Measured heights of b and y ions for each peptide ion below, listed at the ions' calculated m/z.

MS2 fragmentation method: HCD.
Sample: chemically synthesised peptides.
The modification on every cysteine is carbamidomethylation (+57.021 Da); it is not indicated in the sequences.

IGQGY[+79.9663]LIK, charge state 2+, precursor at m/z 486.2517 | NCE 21
147.113   18 "y1"
171.113   21 "b2"
260.197   5 "y2"
299.171   23 "b3"
356.193   2 "b4"
373.281   4 "y3"
401.199   64 "y6 2+"
429.710   15 "y7 2+"
599.223   3 "b5"
616.311   5 "y4"
673.332   61 "y5"
712.307   8 "b6"
801.391   12 "y6"
825.391   13 "b7"
858.412   100 "y7"

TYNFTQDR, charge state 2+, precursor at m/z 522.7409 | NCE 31
175.119   13 "y1"
265.118   21 "b2"
290.146   3 "y2"
379.161   6 "b3"
418.204   8 "y3"
519.252   28 "y4"
666.321   32 "y5"
780.363   100 "y6"
943.427   4 "y7"

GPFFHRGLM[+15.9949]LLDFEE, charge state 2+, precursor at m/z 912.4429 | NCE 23
148.060   2 "y1"
155.081   2 "b2"
302.150   5 "b3"
424.171   7 "y3"
449.218   2 "b4"
530.263   4 "b9 2+"
539.198   6 "y4"
586.277   5 "b5"
586.805   12 "b10 2+"
643.347   32 "b11 2+"
652.282   6 "y5"
688.337   2 "y11 2+"
700.861   89 "b12 2+"
742.378   10 "b6"
761.872   8 "y12 2+"
765.367   7 "y6"
774.395   56 "b13 2+"
799.400   2 "b7"
835.406   5 "y13 2+"
838.916   100 "b14 2+"
883.932   3 "y14 2+"
1059.519   6 "b9"
1082.507   2 "y9"
1172.603   8 "b10"
1238.609   4 "y10"
1285.687   11 "b11"
1375.667   4 "y11"
1400.714   6 "b12"
1547.783   2 "b13"

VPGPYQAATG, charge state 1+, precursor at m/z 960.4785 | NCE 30
197.128   10 "b2"
254.150   7 "b3"
447.220   5 "y5"
514.266   15 "b5"
642.325   32 "b6"
707.336   17 "y7"
713.362   41 "b7"
764.357   12 "y8"
784.399   33 "b8"
861.410   100 "y9"
885.446   11 "b9"

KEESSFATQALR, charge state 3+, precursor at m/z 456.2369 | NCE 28
175.119   22 "y1"
244.153   6 "y4 2+"
258.145   5 "b2"
288.203   20 "y2"
294.677   26 "y5 2+"
330.195   3 "y6 2+"
359.240   86 "y3"
387.187   3 "b3"
390.182   5 "b7 2+"
440.706   12 "b8 2+"
474.219   5 "b4"
487.299   93 "y4"
561.251   49 "b5"
588.346   100 "y5"
659.383   39 "y6"
708.320   71 "b6"
779.357   45 "b7"
806.452   4 "y7"
880.405   6 "b8"

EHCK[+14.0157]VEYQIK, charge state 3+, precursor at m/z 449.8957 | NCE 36
147.113   100 "y1"
260.197   39 "y2"
267.109   42 "b2"
276.163   4 "y4 2+"
334.663   19 "b5 2+"
388.255   6 "y3"
399.184   12 "b6 2+"
427.139   10 "b3"
461.274   9 "y7 2+"
480.716   17 "b7 2+"
541.289   36 "y8 2+"
544.745   3 "b8 2+"
551.319   23 "y4"
569.250   3 "b4"
609.819   7 "y9 2+"
668.318   19 "b5"
680.361   15 "y5"
797.361   21 "b6"
921.540   2 "y7"
960.424   17 "b7"
1088.483   3 "b8"

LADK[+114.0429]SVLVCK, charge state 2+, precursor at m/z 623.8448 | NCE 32
147.113   21 "y1"
185.128   22 "b2"
300.155   13 "b3"
307.143   100 "y2"
406.212   38 "y3"
474.271   11 "y7 2+"
519.296   36 "y4"
531.784   16 "y8 2+"
542.293   6 "b4"
567.303   19 "y9 2+"
618.364   21 "y5"
629.325   6 "b5"
705.396   76 "y6"
728.394   11 "b6"
841.478   12 "b7"
940.546   9 "b8"
947.534   15 "y7"
1062.561   39 "y8"
1100.577   5 "b9"
1133.598   16 "y9"

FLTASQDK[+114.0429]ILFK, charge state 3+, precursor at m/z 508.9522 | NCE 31
147.113   74 "y1"
261.160   69 "b2"
294.181   100 "y2"
407.265   58 "y3"
503.290   25 "y7 2+"
520.349   29 "y4"
546.806   78 "y8 2+"
582.325   42 "y9 2+"
632.848   99 "y10 2+"
689.390   19 "y11 2+"
762.487   22 "y5"
877.514   64 "y6"
1005.573   30 "y7"
1092.605   60 "y8"
1163.642   10 "y9"

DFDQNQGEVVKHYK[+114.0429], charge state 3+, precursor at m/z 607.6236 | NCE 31
261.156   16 "y1"
263.103   26 "b2"
378.130   9 "b3"
424.219   19 "y2"
444.259   3 "y6 2+"
506.188   1 "b4"
508.780   3 "y7 2+"
537.291   12 "y8 2+"
561.278   19 "y3"
601.320   11 "y9 2+"
658.341   33 "y10 2+"
689.373   15 "y4"
722.371   18 "y11 2+"
779.884   100 "y12 2+"
788.441   15 "y5"
887.510   11 "y6"
1016.552   4 "y7"
1073.574   18 "y8"
1201.632   2 "y9"
1315.675   3 "y10"

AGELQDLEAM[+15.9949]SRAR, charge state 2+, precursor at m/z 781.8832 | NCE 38
129.066   29 "b2"
175.119   34 "y1"
246.156   14 "y2"
258.108   100 "b3"
371.193   24 "b4"
402.257   6 "y3"
475.248   20 "y8 2+"
489.289   10 "y4"
499.251   5 "b5"
614.278   14 "b6"
653.333   6 "y11 2+"
707.362   16 "y6"
727.362   7 "b7"
836.404   2 "y7"
856.405   3 "b8"
1064.515   3 "y9"

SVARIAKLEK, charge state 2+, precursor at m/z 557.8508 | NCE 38
147.113   98 "y1"
187.108   16 "b2"
258.145   59 "b3"
276.155   29 "y2"
389.239   11 "y3"
414.246   21 "b4"
420.277   23 "b8 2+"
484.798   13 "b9 2+"
527.330   7 "b5"
588.372   5 "y5"
598.367   37 "b6"
726.462   100 "b7"
839.546   28 "b8"
857.557   4 "y7"
928.594   11 "y8"
968.589   42 "b9"